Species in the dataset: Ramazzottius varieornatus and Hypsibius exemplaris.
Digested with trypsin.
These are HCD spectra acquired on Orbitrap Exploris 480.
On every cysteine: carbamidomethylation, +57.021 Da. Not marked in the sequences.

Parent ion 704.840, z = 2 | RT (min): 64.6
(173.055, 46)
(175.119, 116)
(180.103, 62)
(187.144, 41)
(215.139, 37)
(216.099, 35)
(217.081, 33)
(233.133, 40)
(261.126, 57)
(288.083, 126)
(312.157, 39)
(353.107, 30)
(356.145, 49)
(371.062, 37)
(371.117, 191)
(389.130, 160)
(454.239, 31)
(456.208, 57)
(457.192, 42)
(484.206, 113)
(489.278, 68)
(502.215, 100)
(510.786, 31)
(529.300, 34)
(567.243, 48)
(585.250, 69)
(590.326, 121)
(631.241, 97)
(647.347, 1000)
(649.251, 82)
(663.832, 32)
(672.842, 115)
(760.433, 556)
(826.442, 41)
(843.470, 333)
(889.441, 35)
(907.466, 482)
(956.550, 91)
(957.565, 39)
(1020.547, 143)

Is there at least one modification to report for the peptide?
Yes. On the peptide: oxidation on M6.

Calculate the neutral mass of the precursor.
1407.665 Da, i.e. (m/z − 1.00728) × 2.

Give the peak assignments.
{"175.12": "y_1+ +R", "489.28": "y_4+ +TNV", "590.33": "y_5+ +T", "647.35": "y_6+ +G", "760.43": "y_7+ +I", "907.47": "y_8+ +M[Oxidation]", "454.24": "y_8++", "1020.55": "y_9+ +L", "173.06": "b_2+ +DG", "288.08": "b_3+ +D", "389.13": "b_4+ +T", "502.22": "b_5+ +L", "649.25": "b_6+ +M[Oxidation]", "843.47": "y_8-CH4SO+", "956.55": "y_9-CH4SO+", "371.12": "b_4-H2O+", "484.21": "b_5-H2O+", "585.25": "b_6-CH4SO+", "631.24": "b_6-H2O+", "672.84": "precursor-CH4SO++", "187.14": "int TL-CO", "215.14": "int TL", "216.10": "int TN", "217.08": "int DT", "233.13": "int LM[Oxidation]-CO", "261.13": "int LM[Oxidation]"}

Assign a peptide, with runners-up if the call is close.
DGDTLM[Oxidation]IGTTNVR (prob. 99%)